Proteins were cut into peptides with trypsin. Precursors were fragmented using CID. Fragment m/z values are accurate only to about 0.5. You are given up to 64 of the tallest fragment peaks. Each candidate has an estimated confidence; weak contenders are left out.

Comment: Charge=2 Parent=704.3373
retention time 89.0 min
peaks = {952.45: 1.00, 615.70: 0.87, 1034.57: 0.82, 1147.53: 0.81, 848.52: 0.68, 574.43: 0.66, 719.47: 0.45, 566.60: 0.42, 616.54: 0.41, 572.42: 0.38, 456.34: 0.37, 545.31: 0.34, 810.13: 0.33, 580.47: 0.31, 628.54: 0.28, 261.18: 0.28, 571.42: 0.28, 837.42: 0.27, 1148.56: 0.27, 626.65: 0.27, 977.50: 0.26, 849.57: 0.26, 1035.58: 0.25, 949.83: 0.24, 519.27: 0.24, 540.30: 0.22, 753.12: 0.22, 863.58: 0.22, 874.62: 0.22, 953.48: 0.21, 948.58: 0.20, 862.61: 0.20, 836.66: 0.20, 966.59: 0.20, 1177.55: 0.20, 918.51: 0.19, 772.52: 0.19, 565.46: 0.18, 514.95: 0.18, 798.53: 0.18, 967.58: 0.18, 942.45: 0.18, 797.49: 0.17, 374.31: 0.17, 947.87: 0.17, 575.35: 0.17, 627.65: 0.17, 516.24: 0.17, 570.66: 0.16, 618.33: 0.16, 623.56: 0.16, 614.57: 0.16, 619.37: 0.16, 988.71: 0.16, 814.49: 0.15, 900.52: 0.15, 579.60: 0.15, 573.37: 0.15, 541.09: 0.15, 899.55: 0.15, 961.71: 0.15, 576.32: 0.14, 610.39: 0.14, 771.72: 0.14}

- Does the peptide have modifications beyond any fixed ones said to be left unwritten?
  No, nothing to report.

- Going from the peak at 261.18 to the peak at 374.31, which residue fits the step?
  Subtraction gives 113.13, which matches the residue mass of leucine or isoleucine (L/I) (113.08).

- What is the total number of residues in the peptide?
  It has 13 residues.

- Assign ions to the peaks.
  y5 519.27 | y7 719.47 | y8 848.52 | y9 977.50 | y10 1034.57 | y11 1147.53 | y11^2 574.43 | b2 261.18 | b3 374.31 | y8+i 849.57 | y10+i 1035.58 | y11+i 1148.56

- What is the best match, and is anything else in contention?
  MELGEESLTAAEK, probability 99%